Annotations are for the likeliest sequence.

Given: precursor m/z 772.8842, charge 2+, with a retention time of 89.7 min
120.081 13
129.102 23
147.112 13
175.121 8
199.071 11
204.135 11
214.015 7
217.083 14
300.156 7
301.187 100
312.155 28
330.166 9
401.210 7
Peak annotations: y1+ = 147.112 | y2+ = 204.135 | y3+ = 301.187 | b2+ = 217.083 | b3+ = 330.166 | b4+ = 401.210 | y1-H2O+ = 129.102 | b2-H2O+ = 199.071 | b3-H2O+ = 312.155 | int. IAD = 300.156
Possible peptides:
  DTIADVDASGLWPGK, probable
Share of listed intensity explained: 89%
Backbone bonds with an ion: 6 of 14
Observed mass: 1543.754 Da
Stretches of unproven order: D1-T2, D5-W12

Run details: Sampled organism(s): Microbacterium sp. LEw-1055. Sample conditions: strain: Viu22. The enzyme used for digestion was trypsin. Data were collected on Q Exactive HF.